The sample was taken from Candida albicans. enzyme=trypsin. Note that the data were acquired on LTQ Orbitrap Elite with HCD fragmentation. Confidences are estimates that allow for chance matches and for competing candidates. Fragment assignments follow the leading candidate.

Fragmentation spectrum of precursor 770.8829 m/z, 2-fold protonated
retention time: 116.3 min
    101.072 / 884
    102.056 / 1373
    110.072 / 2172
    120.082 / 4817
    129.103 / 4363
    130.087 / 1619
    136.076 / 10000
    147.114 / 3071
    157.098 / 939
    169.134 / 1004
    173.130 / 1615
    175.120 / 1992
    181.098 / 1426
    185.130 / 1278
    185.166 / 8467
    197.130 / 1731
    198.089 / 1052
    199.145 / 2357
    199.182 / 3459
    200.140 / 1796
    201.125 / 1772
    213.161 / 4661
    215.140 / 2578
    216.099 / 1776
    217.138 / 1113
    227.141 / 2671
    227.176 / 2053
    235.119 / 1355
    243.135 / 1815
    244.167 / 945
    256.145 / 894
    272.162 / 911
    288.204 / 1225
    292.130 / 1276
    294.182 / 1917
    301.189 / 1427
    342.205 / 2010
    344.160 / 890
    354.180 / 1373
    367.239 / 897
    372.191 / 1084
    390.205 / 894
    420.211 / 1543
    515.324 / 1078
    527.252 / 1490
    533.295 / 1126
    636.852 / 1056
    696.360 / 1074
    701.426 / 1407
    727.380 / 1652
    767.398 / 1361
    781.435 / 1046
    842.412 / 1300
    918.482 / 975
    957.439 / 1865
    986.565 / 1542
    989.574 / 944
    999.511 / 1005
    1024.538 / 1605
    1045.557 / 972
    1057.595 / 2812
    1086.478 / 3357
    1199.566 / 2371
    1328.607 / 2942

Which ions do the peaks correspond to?
175.12 y1 +R, 727.38 y5, 842.41 y6 +D, 957.44 y7 +D, 1086.48 y8 +E, 1199.57 y9 +I, 1328.61 y10 +E, 213.16 b2 +VI, 342.21 b3 +E, 185.17 a2, 102.06 imm. E, 120.08 imm. F, 136.08 imm. Y

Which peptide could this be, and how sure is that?
  VIEIEDDEYLFR, very strong

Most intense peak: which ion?
m/z 136.076 is identified as imm. Y, representing the immonium ion of tyrosine.

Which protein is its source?
Uncharacterized protein (CAALFM_C601560WA, Q5A4L1), residues 253 to 264.